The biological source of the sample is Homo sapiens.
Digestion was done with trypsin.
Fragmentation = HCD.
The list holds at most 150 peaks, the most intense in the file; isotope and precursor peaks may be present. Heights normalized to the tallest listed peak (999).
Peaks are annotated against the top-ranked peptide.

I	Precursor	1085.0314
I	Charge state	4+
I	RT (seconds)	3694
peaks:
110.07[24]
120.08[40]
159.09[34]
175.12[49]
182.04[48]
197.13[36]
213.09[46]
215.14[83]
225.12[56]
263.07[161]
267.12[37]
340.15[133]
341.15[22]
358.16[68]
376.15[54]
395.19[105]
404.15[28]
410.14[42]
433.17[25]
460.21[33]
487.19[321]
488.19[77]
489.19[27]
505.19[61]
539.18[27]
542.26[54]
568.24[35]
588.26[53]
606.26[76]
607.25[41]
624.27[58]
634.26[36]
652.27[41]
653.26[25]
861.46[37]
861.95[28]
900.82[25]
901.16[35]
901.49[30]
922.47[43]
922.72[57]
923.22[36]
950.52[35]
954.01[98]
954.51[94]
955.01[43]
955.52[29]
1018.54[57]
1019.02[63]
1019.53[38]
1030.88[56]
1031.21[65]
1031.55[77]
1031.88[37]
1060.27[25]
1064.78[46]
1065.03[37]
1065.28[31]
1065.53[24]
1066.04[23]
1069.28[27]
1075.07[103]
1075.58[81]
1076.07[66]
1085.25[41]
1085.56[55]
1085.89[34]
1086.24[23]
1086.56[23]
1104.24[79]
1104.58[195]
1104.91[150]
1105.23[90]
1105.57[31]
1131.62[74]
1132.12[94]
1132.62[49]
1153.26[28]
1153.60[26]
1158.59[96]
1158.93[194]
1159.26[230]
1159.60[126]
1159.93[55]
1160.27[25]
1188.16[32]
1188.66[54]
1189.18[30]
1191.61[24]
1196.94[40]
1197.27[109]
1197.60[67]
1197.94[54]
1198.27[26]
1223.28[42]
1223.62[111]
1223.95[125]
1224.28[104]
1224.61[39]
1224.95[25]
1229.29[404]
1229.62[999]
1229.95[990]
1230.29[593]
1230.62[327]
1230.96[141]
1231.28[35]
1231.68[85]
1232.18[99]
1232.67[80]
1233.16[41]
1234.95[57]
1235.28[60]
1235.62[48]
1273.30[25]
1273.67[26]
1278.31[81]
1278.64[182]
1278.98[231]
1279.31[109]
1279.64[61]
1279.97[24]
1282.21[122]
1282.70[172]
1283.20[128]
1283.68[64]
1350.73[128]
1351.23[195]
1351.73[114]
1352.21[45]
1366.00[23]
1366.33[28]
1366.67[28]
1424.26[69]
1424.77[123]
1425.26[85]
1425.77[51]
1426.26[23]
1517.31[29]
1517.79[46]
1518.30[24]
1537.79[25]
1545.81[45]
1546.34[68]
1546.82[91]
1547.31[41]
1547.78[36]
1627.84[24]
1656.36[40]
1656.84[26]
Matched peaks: 110.07 -> Imm-H, 120.08 -> Imm-F, 159.09 -> Imm-W, 175.12 -> y1, 213.09 -> int. PD, 215.14 -> a2, 225.12 -> b2-H2O, 263.07 -> int. DM(+15.99), 340.15 -> b3-H2O, 341.15 -> b3-H2O 13C, 358.16 -> b3, 376.15 -> int. LDM(+15.99), 410.14 -> int. DM(+15.99)F, 433.17 -> int. PDYG, 487.19 -> b4-H2O, 488.19 -> b4-H2O 13C, 505.19 -> b4, 624.27 -> a5, 634.26 -> b5-H2O, 652.27 -> b5, 653.26 -> b5 13C, 861.46 -> y13++, 900.82 -> y22+++, 901.16 -> y22+++ 13C, 954.01 -> y15++, 954.51 -> y15++ 13C, 955.01 -> y15++ 13C2, 955.52 -> y15++ 13C3, 1018.54 -> y16++, 1030.88 -> y25+++, 1031.21 -> y25+++ 13C, 1031.55 -> y25+++ 13C2, 1031.88 -> y25+++ 13C3, 1075.07 -> y17++, 1075.58 -> y17++ 13C, 1076.07 -> y17++ 13C2, 1104.24 -> y27+++, 1104.58 -> y27+++ 13C, 1104.91 -> y27+++ 13C2, 1105.23 -> y27+++ 13C3, 1131.62 -> y18++, 1132.12 -> y18++ 13C, 1132.62 -> y18++ 13C2, 1158.59 -> y28+++, 1158.93 -> y28+++ 13C, 1159.26 -> y28+++ 13C2, 1159.60 -> y28+++ 13C3, 1188.16 -> y19++, 1188.66 -> y19++ 13C, 1196.94 -> y29+++, 1197.27 -> y29+++ 13C, 1197.60 -> y29+++ 13C2, 1197.94 -> y29+++ 13C3, 1229.29 -> y30+++, 1229.62 -> y30+++ 13C, 1229.95 -> y30+++ 13C2, 1230.29 -> y30+++ 13C3, 1231.68 -> y20++, 1232.18 -> y20++ 13C, 1232.67 -> y20++ 13C2, 1233.16 -> y20++ 13C3, 1278.31 -> y31+++, 1278.64 -> y31+++ 13C, 1278.98 -> y31+++ 13C2, 1279.31 -> y31+++ 13C3, 1282.21 -> y21++, 1282.70 -> y21++ 13C, 1283.20 -> y21++ 13C2, 1350.73 -> y22++, 1351.23 -> y22++ 13C, 1351.73 -> y22++ 13C2, 1424.26 -> y23++, 1424.77 -> y23++ 13C, 1425.26 -> y23++ 13C2, 1425.77 -> y23++ 13C3, 1517.31 -> y24++, 1545.81 -> y25++
ID: ELDM(+15.99)FPDYGYGWFHTSLILEGKNYLQWLTERLTER (secure)
Calculated mass: 4336.0939 Da | Share of listed intensity explained: 73% | Backbone bonds with an ion: 19 of 34 | Source protein: D-amino-acid oxidase (DAO, P14920) | Location: 121-155 | Observed mass: 4336.096 Da | Stretches of unproven order: E1-D3, G9-Y10, G21-K22, N23-E34